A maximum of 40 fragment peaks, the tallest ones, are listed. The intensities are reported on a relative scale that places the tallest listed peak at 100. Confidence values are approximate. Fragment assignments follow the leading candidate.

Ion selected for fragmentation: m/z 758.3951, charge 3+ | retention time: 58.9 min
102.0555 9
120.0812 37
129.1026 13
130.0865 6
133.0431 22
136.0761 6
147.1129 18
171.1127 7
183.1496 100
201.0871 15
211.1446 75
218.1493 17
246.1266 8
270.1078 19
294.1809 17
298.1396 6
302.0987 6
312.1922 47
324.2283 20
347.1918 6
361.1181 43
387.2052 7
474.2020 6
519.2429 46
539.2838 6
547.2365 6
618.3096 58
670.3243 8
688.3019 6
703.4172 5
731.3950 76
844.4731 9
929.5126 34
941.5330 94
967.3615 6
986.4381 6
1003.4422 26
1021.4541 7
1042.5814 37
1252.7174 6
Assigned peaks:
  183.1496 internal PI-CO
  941.5330 y9
  731.3950 y7
  211.1446 internal PI
  618.3096 y6
  312.1922 internal TPI
  519.2429 y5
  1042.5814 y10
  120.0812 F immonium
  1003.4422 b10-H2O
  324.2283 internal PII
  147.1129 y1
  218.1493 y2
  294.1809 internal TPI-H2O
  129.1026 y1-H2O
  102.0555 E immonium
  844.4731 y8
  1021.4541 b10
  171.1127 b2
  130.0865 y1-NH3
  347.1918 y3
  1252.7174 y12
  302.0987 internal GDE
Proposed peptide: LGFNTGNSETPITPIIVGDEAK (prob. 0.99)
PTMs: none
Error: +2.1 ppm
Bonds covered: 11 of 21
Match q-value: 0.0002
Precursor neutral mass: 2272.163 Da
Likely also present: AEC[Carbamidomethyl]LLPEAAGLMIK [z=2] - b2 201.0871, b3 361.1181, b4 474.2020, y7 703.4172, y9 929.5126

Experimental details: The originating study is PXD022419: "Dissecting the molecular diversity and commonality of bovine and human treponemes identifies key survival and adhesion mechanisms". Sample conditions: organism: Treponema pedis; material: cell pellet. Digestion protease: trypsin. Data were collected on Q Exactive.